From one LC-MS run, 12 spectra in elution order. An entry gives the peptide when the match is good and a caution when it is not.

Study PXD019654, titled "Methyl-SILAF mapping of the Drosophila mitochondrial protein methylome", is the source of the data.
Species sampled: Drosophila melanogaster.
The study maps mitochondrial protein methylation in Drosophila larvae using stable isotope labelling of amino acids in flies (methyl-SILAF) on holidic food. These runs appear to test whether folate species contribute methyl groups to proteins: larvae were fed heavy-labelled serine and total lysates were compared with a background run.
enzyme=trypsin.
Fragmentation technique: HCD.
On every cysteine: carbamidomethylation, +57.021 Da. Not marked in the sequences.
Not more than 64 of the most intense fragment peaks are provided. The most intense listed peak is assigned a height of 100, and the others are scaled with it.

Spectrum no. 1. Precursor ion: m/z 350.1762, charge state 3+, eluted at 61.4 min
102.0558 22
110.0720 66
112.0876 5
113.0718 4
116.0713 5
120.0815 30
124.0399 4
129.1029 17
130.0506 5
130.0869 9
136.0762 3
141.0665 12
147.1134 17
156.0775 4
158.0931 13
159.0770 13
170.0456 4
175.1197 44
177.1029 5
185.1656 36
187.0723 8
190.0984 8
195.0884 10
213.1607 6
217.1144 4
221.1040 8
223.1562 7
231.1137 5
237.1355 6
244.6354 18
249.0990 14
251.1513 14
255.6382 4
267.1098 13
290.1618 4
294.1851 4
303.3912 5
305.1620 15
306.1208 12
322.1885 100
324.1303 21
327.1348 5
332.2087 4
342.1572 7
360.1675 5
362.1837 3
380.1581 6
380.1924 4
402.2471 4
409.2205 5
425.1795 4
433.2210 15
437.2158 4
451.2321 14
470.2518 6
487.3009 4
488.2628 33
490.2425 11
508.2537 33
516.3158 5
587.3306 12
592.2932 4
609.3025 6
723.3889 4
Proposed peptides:
1) GEHLTGEFR at M+3	0.90
Calculated monoisotopic mass: 1044.4989 Da
Source protein: GH16740p (GstT4, Q8MRM0)
Species: Drosophila melanogaster
Fragment assignments: y1 (175.1197) | y2 (322.1885) | y3 (451.2321) | y4 (508.2537) | y5 (609.3025) | b2 (187.0723) | b3 (324.1303) | b4 (437.2158) | y1-NH3 (158.0931) | y2-NH3 (305.1620) | y3-H2O (433.2210) | y3-H2O²⁺ (217.1144) | y4-H2O (490.2425) | b3-H2O (306.1208) | a2 (159.0770) | a4 (409.2205) | int(HL-CO) (223.1562) | int(EH-H2O) (249.0990) | int(HL) (251.1513) | int(EH) (267.1098) | int(EHL-H2O) (362.1837) | int(EHL) (380.1924) | imm. E (102.0558) | imm. H (110.0720) | imm. R-NH3 (112.0876) | imm. F (120.0815)

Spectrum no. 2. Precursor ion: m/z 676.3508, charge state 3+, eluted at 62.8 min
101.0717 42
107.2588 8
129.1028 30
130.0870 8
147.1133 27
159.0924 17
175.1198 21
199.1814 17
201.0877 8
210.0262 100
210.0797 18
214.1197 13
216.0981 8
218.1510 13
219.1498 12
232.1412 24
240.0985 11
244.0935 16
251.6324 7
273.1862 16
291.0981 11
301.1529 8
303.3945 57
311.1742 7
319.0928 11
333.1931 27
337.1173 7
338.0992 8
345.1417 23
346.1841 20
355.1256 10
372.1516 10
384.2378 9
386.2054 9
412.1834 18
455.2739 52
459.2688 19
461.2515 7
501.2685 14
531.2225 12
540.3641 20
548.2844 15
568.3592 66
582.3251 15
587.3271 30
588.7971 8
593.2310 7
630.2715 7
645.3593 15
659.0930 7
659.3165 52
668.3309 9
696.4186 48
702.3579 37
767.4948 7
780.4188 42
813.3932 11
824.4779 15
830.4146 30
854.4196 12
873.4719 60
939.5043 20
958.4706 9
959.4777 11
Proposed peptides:
1) RLNAIQQDQQQDQLNGR at M+2	0.99
Calculated monoisotopic mass: 2024.0148 Da
Source protein: Fat-body protein 1 (Fbp1, Q04691)
Species: Drosophila melanogaster
Fragment assignments: y1 (175.1198) | y2 (232.1412) | y3 (346.1841) | y4 (459.2688) | y5 (587.3271) | y6 (702.3579) | y7 (830.4146) | y8 (958.4706) | b3 (384.2378) | b4 (455.2739) | b5 (568.3592) | b6 (696.4186) | b7 (824.4779) | b8 (939.5043) | y7-NH3 (813.3932) | b8-H2O²⁺ (461.2515) | a5 (540.3641) | int(QQD) (372.1516) | imm. Q (101.0717) | y8+i (959.4777)

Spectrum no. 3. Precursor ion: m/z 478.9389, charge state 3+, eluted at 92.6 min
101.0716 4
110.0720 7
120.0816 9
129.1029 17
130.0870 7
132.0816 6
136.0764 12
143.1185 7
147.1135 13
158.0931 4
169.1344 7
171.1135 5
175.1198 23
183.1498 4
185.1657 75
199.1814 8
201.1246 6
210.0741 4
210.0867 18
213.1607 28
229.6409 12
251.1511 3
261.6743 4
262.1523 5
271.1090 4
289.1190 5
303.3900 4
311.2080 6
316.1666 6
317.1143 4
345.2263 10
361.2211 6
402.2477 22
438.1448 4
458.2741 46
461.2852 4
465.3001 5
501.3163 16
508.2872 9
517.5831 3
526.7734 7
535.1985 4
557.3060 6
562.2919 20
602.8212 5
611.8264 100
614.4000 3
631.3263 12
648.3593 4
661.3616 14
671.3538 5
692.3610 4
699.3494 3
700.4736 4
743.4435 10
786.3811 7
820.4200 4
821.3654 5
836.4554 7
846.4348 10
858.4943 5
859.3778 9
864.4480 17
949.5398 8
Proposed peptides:
1) LVVATADATLPVSR with a sodium ion in place of a proton (+21.982 Da); the site is not settled	0.90
Source protein: AT02348p (UQCR-C2, Q9VV75)
Species: Drosophila melanogaster
Fragment assignments: y1 (175.1198) | y2 (262.1523) | y3 (361.2211) | y4 (458.2741) | y4²⁺ (229.6409) | y7 (743.4435) | y10²⁺ (526.7734) | y11²⁺ (562.2919) | y12²⁺ (611.8264) | y13²⁺ (661.3616) | b2 (213.1607) | b7 (692.3610) | b9 (864.4480) | y1-NH3 (158.0931) | y12-H2O²⁺ (602.8212) | b9-H2O (846.4348) | a2 (185.1657) | a9 (836.4554) | int(VA-CO) (143.1185) | int(VA) (171.1135)

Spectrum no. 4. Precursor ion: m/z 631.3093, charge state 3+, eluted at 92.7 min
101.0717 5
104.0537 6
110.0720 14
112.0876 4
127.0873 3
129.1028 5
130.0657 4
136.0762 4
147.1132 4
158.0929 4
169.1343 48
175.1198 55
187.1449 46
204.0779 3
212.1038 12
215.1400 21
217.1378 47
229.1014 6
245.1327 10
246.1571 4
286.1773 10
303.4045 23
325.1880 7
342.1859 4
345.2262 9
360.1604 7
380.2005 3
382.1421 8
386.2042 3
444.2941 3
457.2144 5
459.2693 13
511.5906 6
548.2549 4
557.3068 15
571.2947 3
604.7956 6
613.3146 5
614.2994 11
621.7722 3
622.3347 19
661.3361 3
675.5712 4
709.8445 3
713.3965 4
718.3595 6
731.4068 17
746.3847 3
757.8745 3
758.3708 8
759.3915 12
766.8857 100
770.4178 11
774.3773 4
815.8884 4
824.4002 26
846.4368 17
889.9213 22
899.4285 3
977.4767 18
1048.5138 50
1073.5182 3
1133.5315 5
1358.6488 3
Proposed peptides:
1) IMDPNIIGQEHYNVAR + a sodium ion in place of a proton (+21.982 Da) (site open)	0.90
Fragment assignments: y1 (175.1198) | y2 (246.1571) | y3 (345.2262) | y4 (459.2693) | y5 (622.3347) | y6 (759.3915) | y6²⁺ (380.2005) | y9²⁺ (548.2549) | y10²⁺ (604.7956) | y11²⁺ (661.3361) | y12²⁺ (718.3595) | y13²⁺ (766.8857) | y13³⁺ (511.5906) | y14²⁺ (824.4002) | y15²⁺ (889.9213) | b2 (245.1327) | b3 (360.1604) | b4 (457.2144) | b10 (1133.5315) | y1-NH3 (158.0929) | y12-NH3²⁺ (709.8445) | y13-H2O²⁺ (757.8745) | y13-NH3²⁺ (758.3708) | y14-NH3²⁺ (815.8884) | a2 (217.1378) | int(PN) (212.1038) | int(PNI) (325.1880) | imm. Q (101.0717) | imm. M (104.0537) | imm. H (110.0720) | imm. R-NH3 (112.0876) | imm. Y (136.0762)

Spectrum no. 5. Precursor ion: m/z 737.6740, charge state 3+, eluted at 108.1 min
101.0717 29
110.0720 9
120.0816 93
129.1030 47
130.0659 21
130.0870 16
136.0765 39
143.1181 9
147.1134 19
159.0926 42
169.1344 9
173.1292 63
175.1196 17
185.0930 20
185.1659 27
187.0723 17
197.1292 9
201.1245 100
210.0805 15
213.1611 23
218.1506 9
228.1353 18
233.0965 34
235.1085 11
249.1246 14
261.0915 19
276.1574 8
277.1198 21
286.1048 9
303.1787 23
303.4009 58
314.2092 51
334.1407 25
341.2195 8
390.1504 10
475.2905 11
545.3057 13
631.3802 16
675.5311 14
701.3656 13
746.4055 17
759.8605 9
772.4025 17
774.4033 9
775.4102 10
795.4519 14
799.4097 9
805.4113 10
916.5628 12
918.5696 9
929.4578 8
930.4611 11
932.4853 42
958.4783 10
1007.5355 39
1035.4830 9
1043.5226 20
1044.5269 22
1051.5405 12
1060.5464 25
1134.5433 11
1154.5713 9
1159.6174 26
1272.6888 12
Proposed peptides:
1) EMFEGVYAEM[+15.9949]PDHLIEQR at M+1	0.85
2) something else	0.15
Calculated monoisotopic mass: 2208.9820 Da
Source protein: 2-oxoisovalerate dehydrogenase subunit alpha (Bckdha, Q9VHB8)
Species: Drosophila melanogaster
Fragment assignments: y1 (175.1196) | y2 (303.1787) | y4 (545.3057) | y6 (795.4519) | y8 (1007.5355) | y9 (1154.5713) | b2 (261.0915) | b3-H2O (390.1504) | a2 (233.0965) | int(FEG) (334.1407) | imm. Q (101.0717) | imm. H (110.0720) | imm. F (120.0816) | imm. Y (136.0765)

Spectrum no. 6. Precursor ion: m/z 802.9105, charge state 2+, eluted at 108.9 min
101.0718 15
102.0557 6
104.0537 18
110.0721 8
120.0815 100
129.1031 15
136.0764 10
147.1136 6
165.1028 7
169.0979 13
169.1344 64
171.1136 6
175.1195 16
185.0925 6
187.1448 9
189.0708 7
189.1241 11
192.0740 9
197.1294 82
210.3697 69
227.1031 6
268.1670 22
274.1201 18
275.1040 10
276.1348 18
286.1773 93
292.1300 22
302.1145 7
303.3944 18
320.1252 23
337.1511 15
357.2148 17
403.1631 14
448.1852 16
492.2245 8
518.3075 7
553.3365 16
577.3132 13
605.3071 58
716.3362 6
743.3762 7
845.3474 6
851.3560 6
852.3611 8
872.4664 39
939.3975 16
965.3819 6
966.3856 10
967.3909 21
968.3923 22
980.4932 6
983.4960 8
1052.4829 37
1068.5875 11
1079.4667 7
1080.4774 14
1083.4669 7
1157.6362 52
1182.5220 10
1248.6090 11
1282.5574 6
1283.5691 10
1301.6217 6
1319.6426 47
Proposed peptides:
1) N[+0.9840]GFQPEGAHLPVAPVA	0.90
Calculated monoisotopic mass: 1603.7995 Da
Source protein: FI01403p (Lcp65Ag3, Q9I7Q6)
Species: Drosophila melanogaster
Fragment assignments: y2 (189.1241) | y3 (286.1773) | y4 (357.2148) | y6 (553.3365) | y12 (1157.6362) | b3 (320.1252) | b4 (448.1852) | b9 (939.3975) | b10 (1052.4829) | b12 (1248.6090) | b13 (1319.6426) | y2-H2O (171.1136) | y3-H2O (268.1670) | b3-H2O (302.1145) | b13-H2O (1301.6217) | a3 (292.1300) | int(PEGAH) (492.2245) | int(PEGAHL) (605.3071) | imm. Q (101.0718) | imm. E (102.0557) | imm. H (110.0721) | imm. F (120.0815)

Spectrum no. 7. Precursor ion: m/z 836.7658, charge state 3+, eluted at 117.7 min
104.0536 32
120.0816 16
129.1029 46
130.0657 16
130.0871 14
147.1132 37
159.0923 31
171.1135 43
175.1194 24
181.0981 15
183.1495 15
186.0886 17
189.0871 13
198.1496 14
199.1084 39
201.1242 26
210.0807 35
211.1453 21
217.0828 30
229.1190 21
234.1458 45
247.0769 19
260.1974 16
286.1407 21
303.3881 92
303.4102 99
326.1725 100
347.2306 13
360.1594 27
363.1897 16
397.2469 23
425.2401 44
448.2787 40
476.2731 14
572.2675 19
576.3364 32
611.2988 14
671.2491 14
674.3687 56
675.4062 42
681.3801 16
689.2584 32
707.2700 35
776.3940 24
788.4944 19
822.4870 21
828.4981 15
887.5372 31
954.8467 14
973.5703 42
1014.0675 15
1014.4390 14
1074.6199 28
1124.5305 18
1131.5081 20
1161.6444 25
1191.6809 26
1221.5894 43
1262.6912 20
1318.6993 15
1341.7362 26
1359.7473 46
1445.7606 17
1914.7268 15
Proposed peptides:
1) TDMGGSSAP[+15.9949]LDVPTSTGQIVQTISK at M+2	0.75
2) TDM[+15.9949]GGSSAPLDVPTSTGQIVQTISK at M+2	0.10
3) something else	0.15
Localization is not certain.
Source protein: LD36273p (sni, Q9W3H4)
Species: Drosophila melanogaster
Fragment assignments (top candidate): y1 (147.1132) | y2 (234.1458) | y3 (347.2306) | y4 (448.2787) | y5 (576.3364) | y6 (675.4062) | y7 (788.4944) | y9 (973.5703) | y10 (1074.6199) | y11 (1161.6444) | y12 (1262.6912) | y13 (1359.7473) | b2 (217.0828) | b8 (707.2700) | y1-H2O (129.1029) | y1-NH3 (130.0871) | y13-H2O (1341.7362) | b8-H2O (689.2584) | a2 (189.0871) | int(PTS) (286.1407) | int(LDVP) (425.2401) | int(PTSTGQ) (572.2675) | imm. M (104.0536)

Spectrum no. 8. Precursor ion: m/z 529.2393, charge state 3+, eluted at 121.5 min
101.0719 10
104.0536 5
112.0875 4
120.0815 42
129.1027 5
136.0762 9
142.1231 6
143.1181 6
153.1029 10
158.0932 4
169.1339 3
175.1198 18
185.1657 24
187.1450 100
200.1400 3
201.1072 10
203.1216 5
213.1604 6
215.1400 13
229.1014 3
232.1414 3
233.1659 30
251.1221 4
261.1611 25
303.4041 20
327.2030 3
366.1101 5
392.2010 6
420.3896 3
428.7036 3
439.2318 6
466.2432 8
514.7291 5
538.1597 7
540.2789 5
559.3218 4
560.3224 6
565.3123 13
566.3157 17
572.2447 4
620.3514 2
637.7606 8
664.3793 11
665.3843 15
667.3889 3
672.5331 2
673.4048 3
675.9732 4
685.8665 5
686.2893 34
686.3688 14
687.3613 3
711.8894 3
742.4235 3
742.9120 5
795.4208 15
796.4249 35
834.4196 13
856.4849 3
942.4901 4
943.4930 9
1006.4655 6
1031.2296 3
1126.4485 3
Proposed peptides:
1) TIPMDGDFFTYTR + a sodium ion in place of a proton (+21.982 Da) (site open)	0.90
Fragment assignments: y1 (175.1198) | y3 (439.2318) | y4 (540.2789) | y6 (834.4196) | y8 (1006.4655) | y9²⁺ (572.2447) | y10²⁺ (637.7606) | y11²⁺ (686.2893) | b2 (215.1400) | y1-NH3 (158.0932) | y9-NH3 (1126.4485) | a2 (187.1450) | int(PM-CO) (201.1072) | int(PM) (229.1014) | int(PMD[+21.9819]) (366.1101) | int(PMD[+21.9819]GD) (538.1597) | imm. M (104.0536) | imm. R-NH3 (112.0875) | imm. F (120.0815) | imm. Y (136.0762)

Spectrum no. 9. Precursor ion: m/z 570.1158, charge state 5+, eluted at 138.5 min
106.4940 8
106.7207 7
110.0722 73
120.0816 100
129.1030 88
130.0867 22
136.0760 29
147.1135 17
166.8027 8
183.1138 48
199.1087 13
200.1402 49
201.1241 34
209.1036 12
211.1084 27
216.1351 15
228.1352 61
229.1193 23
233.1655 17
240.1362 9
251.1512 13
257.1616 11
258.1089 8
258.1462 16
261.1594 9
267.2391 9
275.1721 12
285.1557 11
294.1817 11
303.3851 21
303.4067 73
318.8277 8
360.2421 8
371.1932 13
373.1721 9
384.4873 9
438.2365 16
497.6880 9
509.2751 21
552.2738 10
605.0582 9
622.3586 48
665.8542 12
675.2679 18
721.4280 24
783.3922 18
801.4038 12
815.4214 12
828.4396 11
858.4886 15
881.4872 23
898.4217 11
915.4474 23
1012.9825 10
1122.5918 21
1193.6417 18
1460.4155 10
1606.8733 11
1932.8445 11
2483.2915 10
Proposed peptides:
1) LNLSKEDLDLFILHAYTHVLAYQK at M+2	0.85
2) something else	0.15
Calculated monoisotopic mass: 2843.5222 Da
Source protein: MICOS complex subunit Mic60 (Mitofilin, P91928)
Species: Drosophila melanogaster
Fragment assignments: y1 (147.1135) | y2 (275.1721) | y3 (438.2365) | y4 (509.2751) | y5 (622.3586) | y6 (721.4280) | y7 (858.4886) | y9 (1122.5918) | y10 (1193.6417) | y11²⁺ (665.8542) | b2 (228.1352) | y1-H2O (129.1030) | y1-NH3 (130.0867) | y2-H2O (257.1616) | y2-NH3 (258.1462) | b2-NH3 (211.1084) | b7-NH3 (783.3922) | a2 (200.1402) | int(LS-H2O) (183.1138) | int(LS) (201.1241) | int(HA) (209.1036) | int(SK) (216.1351) | int(DL) (229.1193) | int(LF-CO) (233.1655) | int(LH) (251.1512) | int(LF) (261.1594) | int(KED) (373.1721) | imm. H (110.0722) | imm. F (120.0816) | imm. Y (136.0760)

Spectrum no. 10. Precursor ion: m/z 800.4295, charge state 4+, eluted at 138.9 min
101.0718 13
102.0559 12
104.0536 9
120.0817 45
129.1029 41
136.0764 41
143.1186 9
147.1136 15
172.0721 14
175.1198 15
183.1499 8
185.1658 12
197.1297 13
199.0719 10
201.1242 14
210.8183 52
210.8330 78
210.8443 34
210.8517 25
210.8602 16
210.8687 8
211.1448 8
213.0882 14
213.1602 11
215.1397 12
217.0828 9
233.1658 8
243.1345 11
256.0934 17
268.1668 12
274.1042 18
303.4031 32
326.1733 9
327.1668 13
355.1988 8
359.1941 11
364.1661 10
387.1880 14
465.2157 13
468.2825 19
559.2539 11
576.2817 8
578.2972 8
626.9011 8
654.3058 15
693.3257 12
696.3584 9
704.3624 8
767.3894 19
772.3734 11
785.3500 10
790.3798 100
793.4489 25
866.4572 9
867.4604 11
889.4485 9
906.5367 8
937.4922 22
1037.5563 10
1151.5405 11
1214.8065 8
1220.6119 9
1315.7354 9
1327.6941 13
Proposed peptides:
1) DTGILVDGQYVEIPEKIPDIIVPDLTGCK at M+1	0.90
Calculated monoisotopic mass: 3196.6577 Da
Source protein: Large ribosomal subunit protein mL41 (mRpL41, Q7JZM8)
Species: Drosophila melanogaster
Fragment assignments: y1 (147.1136) | y3 (364.1661) | y4 (465.2157) | y5 (578.2972) | y6 (693.3257) | y7 (790.3798) | y8 (889.4485) | y12 (1327.6941) | b2 (217.0828) | b3 (274.1042) | b4 (387.1880) | y1-H2O (129.1029) | y7-H2O (772.3734) | b2-H2O (199.0719) | b3-H2O (256.0934) | b7-H2O (696.3584) | a4 (359.1941) | int(IPD) (326.1733) | int(PEK) (355.1988) | int(IPEK) (468.2825) | imm. Q (101.0718) | imm. E (102.0559) | imm. Y (136.0764)

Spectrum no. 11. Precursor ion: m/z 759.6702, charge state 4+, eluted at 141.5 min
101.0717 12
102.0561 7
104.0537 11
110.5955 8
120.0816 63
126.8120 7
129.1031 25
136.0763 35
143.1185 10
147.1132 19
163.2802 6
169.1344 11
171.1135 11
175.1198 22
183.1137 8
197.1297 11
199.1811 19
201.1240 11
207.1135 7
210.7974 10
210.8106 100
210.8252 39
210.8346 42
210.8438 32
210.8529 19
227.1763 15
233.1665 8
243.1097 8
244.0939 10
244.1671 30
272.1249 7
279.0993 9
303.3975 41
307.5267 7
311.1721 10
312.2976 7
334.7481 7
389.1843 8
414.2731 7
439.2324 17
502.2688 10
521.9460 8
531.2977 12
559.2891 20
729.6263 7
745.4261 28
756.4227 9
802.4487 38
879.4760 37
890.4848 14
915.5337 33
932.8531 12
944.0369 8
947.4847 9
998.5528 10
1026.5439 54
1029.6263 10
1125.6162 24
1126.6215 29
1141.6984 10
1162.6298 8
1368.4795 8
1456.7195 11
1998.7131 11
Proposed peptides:
1) AYLRDFLFVSQDPVNQLLLGPAYGIPK at M+1	0.90
Calculated monoisotopic mass: 3033.6328 Da
Source protein: acetyl-CoA C-acyltransferase (Mtpbeta, O77466)
Species: Drosophila melanogaster
Fragment assignments: y1 (147.1132) | y2 (244.1671) | y4 (414.2731) | y7 (745.4261) | y8 (802.4487) | y9 (915.5337) | y11 (1141.6984) | b7 (879.4760) | b8 (1026.5439) | b9 (1125.6162) | b16²⁺ (947.4847) | y1-H2O (129.1031) | y21-NH3²⁺ (1126.6215) | a2 (207.1135) | a8 (998.5528) | int(PVN) (311.1721) | int(GPAY) (389.1843) | int(PVNQ) (439.2324) | int(PAYGI) (502.2688) | imm. Q (101.0717) | imm. F (120.0816) | imm. Y (136.0763)

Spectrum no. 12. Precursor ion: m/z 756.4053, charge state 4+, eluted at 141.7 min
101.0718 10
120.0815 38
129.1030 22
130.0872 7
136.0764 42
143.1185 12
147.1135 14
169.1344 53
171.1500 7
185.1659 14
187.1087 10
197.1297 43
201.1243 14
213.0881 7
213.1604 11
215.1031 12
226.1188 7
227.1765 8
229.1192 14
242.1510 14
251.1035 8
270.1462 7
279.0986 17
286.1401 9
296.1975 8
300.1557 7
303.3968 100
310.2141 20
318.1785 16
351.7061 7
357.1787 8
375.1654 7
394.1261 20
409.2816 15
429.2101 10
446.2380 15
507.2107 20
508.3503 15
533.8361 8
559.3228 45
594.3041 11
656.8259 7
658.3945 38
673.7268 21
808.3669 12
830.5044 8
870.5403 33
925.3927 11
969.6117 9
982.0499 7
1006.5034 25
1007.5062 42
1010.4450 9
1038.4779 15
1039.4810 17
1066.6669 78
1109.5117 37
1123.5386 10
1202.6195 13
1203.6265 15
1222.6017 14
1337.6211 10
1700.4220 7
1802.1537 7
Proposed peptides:
1) VDIDEHSELALDYDVAAVPVLVVLQNGK at M+1	0.99
Calculated monoisotopic mass: 3020.5706 Da
Source protein: GEO01508p1 (Dmel\CG8993, Q9W022)
Species: Drosophila melanogaster
Fragment assignments: y1 (147.1135) | y3 (318.1785) | y4 (446.2380) | y5 (559.3228) | y6 (658.3945) | y8 (870.5403) | y9 (969.6117) | y10 (1066.6669) | y10²⁺ (533.8361) | b2 (215.1031) | b8 (925.3927) | b9 (1038.4779) | b10 (1109.5117) | b11 (1222.6017) | b12 (1337.6211) | b14²⁺ (808.3669) | y1-H2O (129.1030) | y1-NH3 (130.0872) | y4-NH3 (429.2101) | a2 (187.1087) | int(VAA) (242.1510) | int(DVA) (286.1401) | int(VPV) (296.1975) | int(ALD) (300.1557) | int(PVL) (310.2141) | int(DVAA) (357.1787) | int(DYD) (394.1261) | int(VPVL) (409.2816) | int(LDYD) (507.2107) | int(PVLVV) (508.3503) | imm. Q (101.0718) | imm. Y (136.0764) | b9+i (1039.4810)